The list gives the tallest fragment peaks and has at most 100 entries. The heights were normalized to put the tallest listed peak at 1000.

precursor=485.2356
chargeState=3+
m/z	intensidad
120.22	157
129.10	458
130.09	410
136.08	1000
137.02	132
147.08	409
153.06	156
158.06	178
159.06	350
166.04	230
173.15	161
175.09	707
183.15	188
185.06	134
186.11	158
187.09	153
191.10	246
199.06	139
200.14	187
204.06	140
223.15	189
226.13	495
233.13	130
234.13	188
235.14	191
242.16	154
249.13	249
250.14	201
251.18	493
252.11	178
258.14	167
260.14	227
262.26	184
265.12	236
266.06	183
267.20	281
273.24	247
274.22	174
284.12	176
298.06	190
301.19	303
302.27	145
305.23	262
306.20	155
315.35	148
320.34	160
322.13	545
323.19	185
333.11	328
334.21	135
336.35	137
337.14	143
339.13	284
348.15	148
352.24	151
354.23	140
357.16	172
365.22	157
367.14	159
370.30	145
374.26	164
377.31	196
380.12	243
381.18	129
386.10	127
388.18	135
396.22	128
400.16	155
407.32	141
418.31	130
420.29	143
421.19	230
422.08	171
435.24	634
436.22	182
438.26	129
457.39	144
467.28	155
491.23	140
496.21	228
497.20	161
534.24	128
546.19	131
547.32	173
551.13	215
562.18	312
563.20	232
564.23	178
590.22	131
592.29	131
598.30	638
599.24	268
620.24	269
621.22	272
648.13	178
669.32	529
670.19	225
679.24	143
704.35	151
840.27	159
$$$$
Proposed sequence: IHNGESM(ox)AYLFR (very high)
Formula: C64H96N18O19S
Calculated monoisotopic mass: 1452.6820 Da
Precursor error: +2.1 ppm
Share of listed intensity explained: 28%
Bond coverage: 7 of 11
Species: Mus musculus
Observed mass: 1452.685 Da
Assignments: 136.08 is immonium Y, 175.09 is y1, 598.30 is y4, 435.24 is y3, 322.13 is y2, 669.32 is y5, 251.18 is b2, 599.24 is y4 13C, 670.19 is y5 13C, 223.15 is a2, 436.22 is y3 13C, 158.06 is y1-NH3, 365.22 is b3, 348.15 is b3-NH3, 337.14 is a3, 233.13 is b2-H2O, 534.24 is b5-NH3

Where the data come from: Sample species: Mus musculus. Experimental condition: material: spinal cord lysate; extract: SDS-PAGE gel slice, in-gel trypsin digest. MS/MS acquired on Orbitrap Fusion Lumos. Fragments were measured at unit resolution, so match them within 0.5 m/z.